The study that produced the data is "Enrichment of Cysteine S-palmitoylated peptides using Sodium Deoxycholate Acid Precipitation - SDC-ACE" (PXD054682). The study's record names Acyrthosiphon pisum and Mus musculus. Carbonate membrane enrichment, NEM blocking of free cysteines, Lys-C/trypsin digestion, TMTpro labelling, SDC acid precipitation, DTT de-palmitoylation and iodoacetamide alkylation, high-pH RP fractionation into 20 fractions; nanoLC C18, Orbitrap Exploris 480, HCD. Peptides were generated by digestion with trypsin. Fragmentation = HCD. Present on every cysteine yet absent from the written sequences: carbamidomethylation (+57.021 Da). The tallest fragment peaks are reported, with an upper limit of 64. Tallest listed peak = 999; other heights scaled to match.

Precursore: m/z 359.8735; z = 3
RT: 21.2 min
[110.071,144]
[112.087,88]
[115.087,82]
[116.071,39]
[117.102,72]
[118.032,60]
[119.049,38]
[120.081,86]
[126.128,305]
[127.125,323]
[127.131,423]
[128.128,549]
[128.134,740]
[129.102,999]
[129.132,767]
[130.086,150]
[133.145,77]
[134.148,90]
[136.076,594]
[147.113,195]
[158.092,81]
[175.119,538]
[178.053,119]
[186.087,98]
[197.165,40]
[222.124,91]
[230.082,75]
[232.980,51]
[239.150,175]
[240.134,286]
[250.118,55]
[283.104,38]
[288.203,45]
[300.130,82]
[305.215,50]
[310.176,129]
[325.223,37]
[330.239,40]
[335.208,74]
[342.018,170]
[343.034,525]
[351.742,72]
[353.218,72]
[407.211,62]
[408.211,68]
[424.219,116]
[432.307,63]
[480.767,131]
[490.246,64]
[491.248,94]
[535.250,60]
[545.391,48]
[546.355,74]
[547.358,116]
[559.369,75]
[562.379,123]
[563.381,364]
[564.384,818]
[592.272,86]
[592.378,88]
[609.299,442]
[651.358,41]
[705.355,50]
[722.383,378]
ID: VQKIGQNYK - confident
Modified residues: none
Chemical formula: C48H80N14O14
Calculated mass: 1076.5978 Da
Cleavages seen: 5 of 8
Taxon: Mus musculus
Observed mass: 1076.599 Da
Annotated peaks:
147.113,y1
310.176,y2
424.219,y3
609.299,y5
722.383,y6
129.102,y1-H2O
130.086,y1-NH3
535.250,y4-NH3
592.272,y5-NH3
705.355,y6-NH3
136.076,Imm-Y